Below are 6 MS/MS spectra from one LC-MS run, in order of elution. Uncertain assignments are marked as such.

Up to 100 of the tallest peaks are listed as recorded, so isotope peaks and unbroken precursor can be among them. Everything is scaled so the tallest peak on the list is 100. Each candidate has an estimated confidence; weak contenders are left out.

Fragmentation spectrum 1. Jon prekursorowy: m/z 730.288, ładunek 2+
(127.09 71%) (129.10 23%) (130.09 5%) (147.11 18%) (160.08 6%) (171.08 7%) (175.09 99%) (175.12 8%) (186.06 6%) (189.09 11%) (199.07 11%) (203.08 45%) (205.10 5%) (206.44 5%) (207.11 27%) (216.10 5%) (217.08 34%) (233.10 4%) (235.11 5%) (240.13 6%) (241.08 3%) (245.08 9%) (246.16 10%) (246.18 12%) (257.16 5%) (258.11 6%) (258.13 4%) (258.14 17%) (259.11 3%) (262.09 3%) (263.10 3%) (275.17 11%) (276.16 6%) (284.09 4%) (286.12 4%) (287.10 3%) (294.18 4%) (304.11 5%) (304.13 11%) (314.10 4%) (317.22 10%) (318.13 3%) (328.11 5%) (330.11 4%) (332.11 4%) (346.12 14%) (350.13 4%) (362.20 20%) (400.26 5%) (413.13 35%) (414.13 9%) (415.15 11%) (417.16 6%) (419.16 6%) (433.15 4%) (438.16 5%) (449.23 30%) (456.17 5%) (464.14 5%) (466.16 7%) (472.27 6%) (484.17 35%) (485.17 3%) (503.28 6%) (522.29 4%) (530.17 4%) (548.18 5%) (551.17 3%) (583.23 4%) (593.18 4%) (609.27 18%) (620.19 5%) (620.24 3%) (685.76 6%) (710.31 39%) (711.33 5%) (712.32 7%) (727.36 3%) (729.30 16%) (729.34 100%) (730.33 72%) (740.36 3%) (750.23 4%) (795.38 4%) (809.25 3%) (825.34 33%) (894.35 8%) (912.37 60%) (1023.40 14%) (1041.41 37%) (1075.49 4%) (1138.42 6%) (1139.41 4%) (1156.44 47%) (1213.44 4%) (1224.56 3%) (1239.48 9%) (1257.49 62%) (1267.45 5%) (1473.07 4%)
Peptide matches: {"AMTDESDTC(+57.02)SSQK": "99%"}
Peak annotations:
175.09 → a2
1257.49 → y11
912.37 → y8
1156.44 → y10
203.08 → b2
710.31 → y6
1041.41 → y9
217.08 → TD internal
825.34 → y7
449.23 → y4
129.10 → y1-H2O
362.20 → y3
609.27 → y5
147.11 → y1
258.14 → y2-NH3
346.12 → TDE internal
1023.40 → y9-H2O
189.09 → TD-CO internal
304.13 → b3
199.07 → TD-H2O internal
275.17 → y2
1239.48 → y11-H2O
245.08 → DE internal
894.35 → y8-H2O
419.16 → b4
685.76 → y12-H2O++
257.16 → y2-H2O
328.11 → TDE-H2O internal
205.10 → MT-CO internal
304.11 → SDT internal
130.09 → y1-NH3
216.10 → SQ internal
464.14 → SDTC(+57.02) internal
286.12 → b3-H2O
433.15 → TDES internal
233.10 → MT internal
332.11 → DES internal
314.10 → DES-H2O internal
620.24 → y11-H2O++
262.09 → TC(+57.02) internal

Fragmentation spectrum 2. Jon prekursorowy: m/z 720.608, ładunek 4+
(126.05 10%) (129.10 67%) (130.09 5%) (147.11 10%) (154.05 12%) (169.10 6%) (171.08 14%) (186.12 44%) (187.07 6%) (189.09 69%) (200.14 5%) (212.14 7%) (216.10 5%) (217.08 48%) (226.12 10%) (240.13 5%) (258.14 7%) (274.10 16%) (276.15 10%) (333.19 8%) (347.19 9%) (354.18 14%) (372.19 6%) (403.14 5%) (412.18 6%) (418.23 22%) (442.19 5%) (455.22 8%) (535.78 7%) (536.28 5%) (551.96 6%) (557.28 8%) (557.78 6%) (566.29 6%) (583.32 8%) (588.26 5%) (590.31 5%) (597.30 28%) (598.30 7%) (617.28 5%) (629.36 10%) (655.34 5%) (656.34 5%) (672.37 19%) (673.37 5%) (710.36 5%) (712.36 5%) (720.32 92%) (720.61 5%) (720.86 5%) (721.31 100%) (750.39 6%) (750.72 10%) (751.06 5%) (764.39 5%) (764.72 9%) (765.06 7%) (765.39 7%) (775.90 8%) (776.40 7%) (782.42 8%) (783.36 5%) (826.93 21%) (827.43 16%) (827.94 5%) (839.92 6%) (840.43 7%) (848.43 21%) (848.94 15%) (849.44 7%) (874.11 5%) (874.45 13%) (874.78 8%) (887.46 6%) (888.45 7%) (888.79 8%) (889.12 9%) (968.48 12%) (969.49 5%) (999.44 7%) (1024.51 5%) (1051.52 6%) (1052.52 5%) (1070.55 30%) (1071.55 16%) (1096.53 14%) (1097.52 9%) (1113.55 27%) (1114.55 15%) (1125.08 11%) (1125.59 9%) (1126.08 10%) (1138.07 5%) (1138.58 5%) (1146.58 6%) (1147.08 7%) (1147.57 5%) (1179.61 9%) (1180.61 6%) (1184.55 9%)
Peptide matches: {"SEGEGKPQGEGKPASQAKPESQ(+0.98)PRAAEK": "55%", "SEGEGKPQGEGKPASQAKPESQPR(+0.98)AAEK": "45%"}
Peak annotations (best match):
189.09 → a2
129.10 → y1-H2O
217.08 → b2
597.30 → PQGEGK internal
1113.55 → y10
418.23 → y4
848.43 → y16++
274.10 → b3
848.94 → y16++ isotope
1114.55 → y10 isotope
1096.53 → y10-NH3
147.11 → y1
276.15 → y2
889.12 → y26+++ 2nd isotope
1184.55 → b12
764.72 → y22+++
347.19 → y3
1097.52 → y10-NH3 isotope
888.79 → y26+++ isotope
557.28 → y10++
583.32 → PASQAK internal
782.42 → y7-H2O
455.22 → PASQA internal
598.30 → PQGEGK internal isotope
999.44 → b10
258.14 → y2-H2O
888.45 → y26+++
849.44 → y16++ 2nd isotope
1147.08 → y22++ isotope
765.06 → y22+++ isotope
765.39 → y22+++ 2nd isotope
840.43 → y16-NH3++ isotope
372.19 → GEGK internal
839.92 → y16-NH3++
1146.58 → y22++
412.18 → PQGE internal
887.46 → y8
557.78 → y10++ isotope
588.26 → b6
1138.07 → y22-NH3++
712.36 → y13-NH3++
1138.58 → y22-NH3++ isotope
720.61 → prec++++
403.14 → b4
764.39 → y14++
130.09 → y1-NH3

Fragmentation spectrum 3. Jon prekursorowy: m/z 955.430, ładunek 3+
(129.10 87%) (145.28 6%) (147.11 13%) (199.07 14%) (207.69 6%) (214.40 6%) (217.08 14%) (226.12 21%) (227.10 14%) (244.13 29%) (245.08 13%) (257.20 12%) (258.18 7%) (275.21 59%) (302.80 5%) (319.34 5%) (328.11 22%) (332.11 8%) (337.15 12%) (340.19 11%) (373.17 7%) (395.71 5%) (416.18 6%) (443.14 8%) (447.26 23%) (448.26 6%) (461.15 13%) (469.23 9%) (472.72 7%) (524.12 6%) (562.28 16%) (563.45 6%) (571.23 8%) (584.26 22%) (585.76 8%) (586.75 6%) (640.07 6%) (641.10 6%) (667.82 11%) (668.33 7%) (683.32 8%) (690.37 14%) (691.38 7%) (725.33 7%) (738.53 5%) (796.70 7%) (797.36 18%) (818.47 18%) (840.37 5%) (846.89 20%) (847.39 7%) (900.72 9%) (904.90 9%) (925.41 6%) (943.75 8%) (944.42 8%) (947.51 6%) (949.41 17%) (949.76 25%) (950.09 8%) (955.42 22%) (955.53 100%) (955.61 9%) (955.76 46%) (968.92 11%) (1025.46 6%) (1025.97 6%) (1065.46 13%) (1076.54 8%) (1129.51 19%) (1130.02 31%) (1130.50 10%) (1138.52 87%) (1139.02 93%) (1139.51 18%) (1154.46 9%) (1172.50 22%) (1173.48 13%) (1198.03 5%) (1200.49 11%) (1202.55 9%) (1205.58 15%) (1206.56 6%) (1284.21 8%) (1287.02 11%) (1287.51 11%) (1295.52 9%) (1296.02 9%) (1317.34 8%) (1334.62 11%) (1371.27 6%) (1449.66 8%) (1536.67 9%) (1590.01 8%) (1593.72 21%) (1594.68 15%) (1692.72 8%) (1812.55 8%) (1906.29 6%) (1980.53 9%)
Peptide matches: {"ESEDKPEIEDVGSDEEEEKKDGDKK": "99%"}
Peak annotations:
1139.02 → y20++ isotope
1138.52 → y20++
129.10 → y1-H2O
275.21 → y2
955.76 → prec+++ isotope
1130.02 → y20-NH3++
244.13 → DK internal
949.76 → prec-NH3+++
447.26 → y4
1172.50 → b10
584.26 → PEIED internal
328.11 → b3-H2O
955.42 → prec+++
1593.72 → y14
846.89 → y15++
1129.51 → y20-H2O++
818.47 → y7
797.36 → y14++
949.41 → prec-H2O+++
562.28 → y5
1205.58 → y10
227.10 → PE internal
217.08 → b2
690.37 → y6
199.07 → b2-H2O
461.15 → b4
245.08 → ED internal
147.11 → y1
257.20 → y2-H2O
1287.02 → b23-NH3++
667.82 → y11++
340.19 → PEI internal
1287.51 → b23-NH3++ isotope
968.92 → y17++
1334.62 → y11
1200.49 → b21-H2O++
1202.55 → y21++
1536.67 → y13
1296.02 → b23++ isotope
1154.46 → b10-H2O
1295.52 → b23++
469.23 → PEIE internal
443.14 → b4-H2O
683.32 → PEIEDV internal
1076.54 → y9
1449.66 → y12
571.23 → b5-H2O
950.09 → prec-NH3+++ isotope
332.11 → SED internal
373.17 → EDK internal
258.18 → y2-NH3
691.38 → y6 isotope
847.39 → y15++ isotope
725.33 → y12++
448.26 → y4 isotope
416.18 → KDGD internal
1025.46 → y18++
947.51 → y8
1025.97 → y18++ isotope
586.75 → b10++

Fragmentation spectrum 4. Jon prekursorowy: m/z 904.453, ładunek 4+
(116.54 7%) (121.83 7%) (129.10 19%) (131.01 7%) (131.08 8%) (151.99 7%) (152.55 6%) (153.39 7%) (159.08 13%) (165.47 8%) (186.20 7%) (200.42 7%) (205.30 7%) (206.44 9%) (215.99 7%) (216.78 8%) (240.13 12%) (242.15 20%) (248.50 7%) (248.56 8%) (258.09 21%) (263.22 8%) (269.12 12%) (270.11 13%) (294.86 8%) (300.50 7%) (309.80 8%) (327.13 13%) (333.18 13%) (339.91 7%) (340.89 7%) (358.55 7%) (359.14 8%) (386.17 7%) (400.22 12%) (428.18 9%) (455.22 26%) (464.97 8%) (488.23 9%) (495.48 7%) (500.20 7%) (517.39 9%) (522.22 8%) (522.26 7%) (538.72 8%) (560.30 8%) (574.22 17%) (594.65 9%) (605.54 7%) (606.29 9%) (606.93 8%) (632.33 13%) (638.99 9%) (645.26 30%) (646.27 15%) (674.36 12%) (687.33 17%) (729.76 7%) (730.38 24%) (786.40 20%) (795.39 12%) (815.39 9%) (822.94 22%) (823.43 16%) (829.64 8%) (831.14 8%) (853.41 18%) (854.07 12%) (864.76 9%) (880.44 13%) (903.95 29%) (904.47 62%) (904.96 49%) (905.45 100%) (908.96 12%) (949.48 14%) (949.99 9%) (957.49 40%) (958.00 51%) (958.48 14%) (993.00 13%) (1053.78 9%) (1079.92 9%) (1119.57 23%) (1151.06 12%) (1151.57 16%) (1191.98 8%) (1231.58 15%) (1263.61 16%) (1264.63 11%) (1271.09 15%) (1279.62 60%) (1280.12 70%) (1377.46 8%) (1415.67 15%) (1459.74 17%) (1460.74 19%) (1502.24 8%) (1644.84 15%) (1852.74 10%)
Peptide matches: {"GALTGGTEVSALPC(+57.02)TTNAPGN(+0.98)GKPVGSPHVVTSHQSK": "90%"}
Peak annotations:
1280.12 → y25++ isotope
1279.62 → y25++
958.00 → y19++ isotope
957.49 → y19++
645.26 → PC(+57.02)TTNA internal
455.22 → PGN(+0.98)GK internal
730.38 → y14++
1119.57 → y10
822.94 → y16++
242.15 → b3
786.40 → b9
1460.74 → y14 isotope
129.10 → y1-H2O
853.41 → y25+++
574.22 → PC(+57.02)TTN internal
687.33 → b8
1459.74 → y14
1263.61 → y12
1151.57 → y23++ isotope
823.43 → y16++ isotope
646.27 → PC(+57.02)TTNA internal isotope
1644.84 → y16
1271.09 → y25-NH3++
1415.67 → b15
632.33 → y12++
880.44 → y17++
993.00 → y20++
327.13 → PGN(+0.98)G internal
270.11 → PGN(+0.98) internal
400.22 → b5
908.96 → y18++
1151.06 → y23++
560.30 → y10++
359.14 → PC(+57.02)T internal

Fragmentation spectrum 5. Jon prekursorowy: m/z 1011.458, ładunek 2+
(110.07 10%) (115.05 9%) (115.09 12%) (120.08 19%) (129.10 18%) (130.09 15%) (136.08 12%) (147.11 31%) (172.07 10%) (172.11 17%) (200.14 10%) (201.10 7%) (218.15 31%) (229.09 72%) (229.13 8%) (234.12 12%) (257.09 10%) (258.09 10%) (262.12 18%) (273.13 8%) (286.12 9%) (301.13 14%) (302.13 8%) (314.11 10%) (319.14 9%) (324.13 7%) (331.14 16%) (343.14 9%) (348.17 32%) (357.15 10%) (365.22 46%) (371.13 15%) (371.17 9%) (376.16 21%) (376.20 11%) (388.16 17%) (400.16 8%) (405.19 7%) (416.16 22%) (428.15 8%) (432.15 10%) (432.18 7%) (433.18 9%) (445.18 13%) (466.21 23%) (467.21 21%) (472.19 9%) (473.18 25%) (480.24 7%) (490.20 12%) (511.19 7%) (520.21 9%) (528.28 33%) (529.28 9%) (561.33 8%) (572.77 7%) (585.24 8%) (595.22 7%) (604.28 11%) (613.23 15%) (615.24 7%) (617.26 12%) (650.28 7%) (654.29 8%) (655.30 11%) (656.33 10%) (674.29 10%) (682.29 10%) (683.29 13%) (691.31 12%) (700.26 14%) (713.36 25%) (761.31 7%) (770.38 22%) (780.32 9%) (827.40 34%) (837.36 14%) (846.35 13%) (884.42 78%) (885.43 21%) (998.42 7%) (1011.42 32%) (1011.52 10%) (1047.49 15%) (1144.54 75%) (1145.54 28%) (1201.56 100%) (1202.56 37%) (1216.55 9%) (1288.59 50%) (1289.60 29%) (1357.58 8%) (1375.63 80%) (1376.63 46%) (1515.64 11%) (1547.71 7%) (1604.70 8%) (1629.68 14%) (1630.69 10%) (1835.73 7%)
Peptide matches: {"GGNFGGR(+0.98)SSGPYGGGGQYFAK": "99%"}
Peak annotations:
1201.56 → y12
1375.63 → y14
884.42 → y9
1144.54 → y11
229.09 → b3
1288.59 → y13
1376.63 → y14 isotope
365.22 → y3
1202.56 → y12 isotope
827.40 → y8
528.28 → y4
348.17 → a4
218.15 → y2
147.11 → y1
1289.60 → y13 isotope
1145.54 → y11 isotope
473.18 → b6-NH3
713.36 → y6
416.16 → b5-NH3
770.38 → y7
376.16 → b4
885.43 → y9 isotope
120.08 → imm(F)
262.12 → NF internal
129.10 → y1-H2O
130.09 → y1-NH3
1047.49 → y10
490.20 → b6
136.08 → imm(Y)
234.12 → NF-CO internal
172.07 → GN internal
200.14 → y2-H2O
656.33 → y5
319.14 → GNF internal
529.28 → y4 isotope
115.05 → b2
433.18 → b5
472.19 → b6-H2O
572.77 → y11++
432.18 → PYGGG internal
405.19 → a5
201.10 → a3

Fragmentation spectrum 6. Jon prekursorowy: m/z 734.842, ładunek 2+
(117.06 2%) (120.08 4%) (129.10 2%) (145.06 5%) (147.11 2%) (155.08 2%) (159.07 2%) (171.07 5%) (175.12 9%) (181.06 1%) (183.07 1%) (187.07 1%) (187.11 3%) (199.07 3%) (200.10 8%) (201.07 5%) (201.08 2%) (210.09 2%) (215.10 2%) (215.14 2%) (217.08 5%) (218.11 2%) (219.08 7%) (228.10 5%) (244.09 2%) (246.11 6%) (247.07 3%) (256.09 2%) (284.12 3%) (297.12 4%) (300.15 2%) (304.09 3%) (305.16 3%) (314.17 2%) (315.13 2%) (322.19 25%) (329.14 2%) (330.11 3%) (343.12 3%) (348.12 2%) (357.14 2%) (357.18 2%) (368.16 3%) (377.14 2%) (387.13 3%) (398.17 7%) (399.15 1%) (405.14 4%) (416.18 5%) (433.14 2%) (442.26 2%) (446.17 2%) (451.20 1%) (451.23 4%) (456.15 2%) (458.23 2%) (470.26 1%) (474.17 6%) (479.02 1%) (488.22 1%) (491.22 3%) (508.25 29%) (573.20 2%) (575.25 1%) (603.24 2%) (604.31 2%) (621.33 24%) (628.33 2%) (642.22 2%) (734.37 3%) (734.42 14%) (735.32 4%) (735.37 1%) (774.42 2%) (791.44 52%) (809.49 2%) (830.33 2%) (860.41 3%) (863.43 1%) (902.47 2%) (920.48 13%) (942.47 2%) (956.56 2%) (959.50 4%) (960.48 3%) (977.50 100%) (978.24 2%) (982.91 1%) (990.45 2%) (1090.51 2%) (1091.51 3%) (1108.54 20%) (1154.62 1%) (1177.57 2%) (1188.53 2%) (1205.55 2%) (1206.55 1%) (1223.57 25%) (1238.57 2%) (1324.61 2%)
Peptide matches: {"SGTN(+0.98)MGEGLLGEFR": "99%"}
Peak annotations:
977.50 → y9
791.44 → y7
508.25 → y4
1223.57 → y11
322.19 → y2
621.33 → y5
1108.54 → y10
920.48 → y8
175.12 → y1
219.08 → N(+0.98)M-CO internal
474.17 → b5-H2O
246.11 → b3
228.10 → b3-H2O
145.06 → b2
217.08 → TN(+0.98) internal
451.23 → y3
120.08 → imm(F)
405.14 → GTN(+0.98)M internal
959.50 → y9-H2O
343.12 → b4-H2O
1091.51 → y10-NH3
199.07 → TN(+0.98)-H2O internal
960.48 → y9-NH3
491.22 → y4-NH3
247.07 → N(+0.98)M internal
330.11 → TN(+0.98)M-H2O internal
305.16 → y2-NH3
304.09 → N(+0.98)MG internal
902.47 → y8-H2O
604.31 → y5-NH3
159.07 → GT internal
1205.55 → y11-H2O
218.11 → a3
244.09 → GEG internal
830.33 → b9-H2O
117.06 → a2
774.42 → y7-NH3
300.15 → EGL internal
357.18 → GEGL internal
348.12 → TN(+0.98)M internal
433.14 → N(+0.98)MGE internal
1324.61 → y12
187.07 → GE internal

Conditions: The sample was taken from Homo sapiens. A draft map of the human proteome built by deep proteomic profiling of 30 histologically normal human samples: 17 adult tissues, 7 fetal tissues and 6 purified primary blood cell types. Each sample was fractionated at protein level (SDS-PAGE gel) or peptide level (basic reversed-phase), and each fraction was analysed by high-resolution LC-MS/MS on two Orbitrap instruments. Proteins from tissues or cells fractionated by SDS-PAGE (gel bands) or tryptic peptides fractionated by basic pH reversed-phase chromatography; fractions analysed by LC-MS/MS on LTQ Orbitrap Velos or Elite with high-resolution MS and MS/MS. The sample: clinical group: histologically normal; time: adult; material: retina; extract: basic reversed-phase peptide fractionation; method: basic reversed-phase fractionation, LTQ Orbitrap Elite; fraction: 08. The protein sample was treated with trypsin for digestion. Fragmentation method: HCD.